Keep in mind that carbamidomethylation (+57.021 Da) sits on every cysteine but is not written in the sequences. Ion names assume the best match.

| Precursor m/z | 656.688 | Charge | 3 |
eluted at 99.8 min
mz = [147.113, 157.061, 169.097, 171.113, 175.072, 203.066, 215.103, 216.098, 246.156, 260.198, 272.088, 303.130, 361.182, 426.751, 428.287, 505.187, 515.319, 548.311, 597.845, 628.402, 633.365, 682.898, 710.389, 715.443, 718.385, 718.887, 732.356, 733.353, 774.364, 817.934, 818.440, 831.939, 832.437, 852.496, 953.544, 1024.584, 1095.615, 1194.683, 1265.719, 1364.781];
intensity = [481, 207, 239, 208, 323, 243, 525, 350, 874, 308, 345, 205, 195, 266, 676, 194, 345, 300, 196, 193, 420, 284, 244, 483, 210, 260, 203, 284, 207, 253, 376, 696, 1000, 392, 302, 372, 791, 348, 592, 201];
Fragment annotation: 147.113 y1 +K; 260.198 y2 +L; 428.287 y4 +PA; 515.319 y5 +S; 628.402 y6 +L; 715.443 y7 +S; 852.496 y8 +H; 426.751 y8++; 953.544 y9 +T; 1024.584 y10 +A; 1095.615 y11 +A; 548.311 y11++; 1194.683 y12 +V; 597.845 y12++; 1265.719 y13 +A; 633.365 y13++; 1364.781 y14 +V; 682.898 y14++; 215.103 b2 +VN(deam); 774.364 b8; 157.061 int SS-H2O; 169.097 int PA; 171.113 int VA; 175.072 int SS; 203.066 int N(deam)S; 216.098 int SQ; 303.130 int SSQ
Candidate: VN(deam)SSSQVAVAATHSLSPALK (98%)
PTMs: deamidation on N2; Matched intensity: 65%; Backbone bonds with an ion: 14 of 19; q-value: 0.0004; Protein's organism: Caenorhabditis elegans; Order not shown by the fragments: V1-N2, S3-Q6, P17-A18

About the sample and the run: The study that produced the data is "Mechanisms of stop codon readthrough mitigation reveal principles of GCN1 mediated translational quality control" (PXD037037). The study covers Caenorhabditis elegans and Homo sapiens. The digesting enzyme was trypsin. The mass spectrometer used was Q Exactive HF, with HCD as the fragmentation method.